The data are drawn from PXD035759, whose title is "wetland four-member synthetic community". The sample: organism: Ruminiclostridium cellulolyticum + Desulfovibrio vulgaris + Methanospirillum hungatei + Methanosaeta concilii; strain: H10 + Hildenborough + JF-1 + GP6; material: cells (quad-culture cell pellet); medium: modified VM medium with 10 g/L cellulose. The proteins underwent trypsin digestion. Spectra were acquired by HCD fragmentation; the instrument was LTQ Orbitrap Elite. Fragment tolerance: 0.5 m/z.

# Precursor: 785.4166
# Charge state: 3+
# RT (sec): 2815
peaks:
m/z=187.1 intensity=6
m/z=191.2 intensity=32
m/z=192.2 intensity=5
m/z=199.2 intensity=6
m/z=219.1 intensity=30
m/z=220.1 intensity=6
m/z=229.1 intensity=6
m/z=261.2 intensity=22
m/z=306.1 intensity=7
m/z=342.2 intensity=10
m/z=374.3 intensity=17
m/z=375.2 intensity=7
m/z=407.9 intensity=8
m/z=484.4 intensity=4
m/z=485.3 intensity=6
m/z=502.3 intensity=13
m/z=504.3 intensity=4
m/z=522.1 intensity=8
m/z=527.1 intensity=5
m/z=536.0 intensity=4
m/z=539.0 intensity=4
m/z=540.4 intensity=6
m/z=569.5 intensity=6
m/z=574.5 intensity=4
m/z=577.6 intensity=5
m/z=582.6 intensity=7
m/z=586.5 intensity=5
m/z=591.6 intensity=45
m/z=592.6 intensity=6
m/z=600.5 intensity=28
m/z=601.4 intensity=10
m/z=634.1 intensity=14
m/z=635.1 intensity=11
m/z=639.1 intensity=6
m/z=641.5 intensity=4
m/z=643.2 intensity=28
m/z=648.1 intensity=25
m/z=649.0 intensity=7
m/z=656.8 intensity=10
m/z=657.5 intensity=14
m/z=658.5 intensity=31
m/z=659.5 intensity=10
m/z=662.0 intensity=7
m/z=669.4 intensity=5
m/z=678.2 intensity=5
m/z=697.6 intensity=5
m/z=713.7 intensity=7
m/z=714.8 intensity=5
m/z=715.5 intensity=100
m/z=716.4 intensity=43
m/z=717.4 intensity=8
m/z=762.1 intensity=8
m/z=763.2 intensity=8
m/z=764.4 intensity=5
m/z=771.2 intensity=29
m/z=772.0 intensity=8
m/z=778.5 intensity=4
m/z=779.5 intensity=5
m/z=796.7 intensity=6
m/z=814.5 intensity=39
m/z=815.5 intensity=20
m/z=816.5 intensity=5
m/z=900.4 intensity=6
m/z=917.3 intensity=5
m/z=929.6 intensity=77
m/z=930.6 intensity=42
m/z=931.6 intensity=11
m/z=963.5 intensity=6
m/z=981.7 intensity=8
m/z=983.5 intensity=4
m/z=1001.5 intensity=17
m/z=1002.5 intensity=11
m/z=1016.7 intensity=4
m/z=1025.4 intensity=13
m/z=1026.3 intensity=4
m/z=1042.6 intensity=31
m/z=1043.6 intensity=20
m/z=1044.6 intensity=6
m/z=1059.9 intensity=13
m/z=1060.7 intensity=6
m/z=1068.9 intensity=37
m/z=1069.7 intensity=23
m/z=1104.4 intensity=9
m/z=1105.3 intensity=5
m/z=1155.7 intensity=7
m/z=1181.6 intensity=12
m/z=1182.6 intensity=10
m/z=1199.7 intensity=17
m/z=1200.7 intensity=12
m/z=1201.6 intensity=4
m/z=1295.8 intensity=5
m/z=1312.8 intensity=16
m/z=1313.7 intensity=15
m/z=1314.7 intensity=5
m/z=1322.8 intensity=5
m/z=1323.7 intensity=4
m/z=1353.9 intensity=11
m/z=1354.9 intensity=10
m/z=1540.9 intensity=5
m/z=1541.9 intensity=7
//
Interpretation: FASSELQHTPTIIDVGGVQIGGK, 99%
Molecular formula: C104H168N28O34
Mass error: +0.1 ppm
Matched intensity: 71%
Bonds covered: 17 of 22
From protein: Phospho-2-dehydro-3-deoxyheptonate aldolase (Ccel_2071, B8I3Y3)
Measured neutral mass: 2353.228 Da
Order not fixed by the main ion series: F1-A2, L6-Q7, P10-T11, G21-K23
Labelled peaks:
715.5,y8
929.6,y10
591.6,b11-H2O(2+)
716.4,y8+i
930.6,y10+i
814.5,y9
1068.9,y21(2+)
191.2,a2
1042.6,y11
658.5,y7
219.1,b2
771.2,b14(2+)
600.5,b11(2+)
261.2,y3
1043.6,y11+i
815.5,y9+i
1001.5,b9
374.3,y4
1199.7,b11
1312.8,b12
1313.7,b12+i
1025.4,y20(2+)
502.3,y5
1181.6,b11-H2O
1200.7,b11+i
1002.5,b9+i
1353.9,y14
1354.9,y14+i
1182.6,b11-H2O+i
601.4,y6
656.8,b12(2+)
659.5,y7+i
1104.4,y22(2+) or b22(2+)
762.1,b14-H2O(2+)
981.7,y19(2+)
407.9,y9(2+)
306.1,b3
1155.7,y12
187.1,y2-NH3
485.3,y5-NH3
900.4,b8
796.7,y16(2+)
917.3,y18(2+)
1540.9,b14
504.3,b5-H2O
641.5,y7-NH3
484.4,y5-H2O
983.5,b9-H2O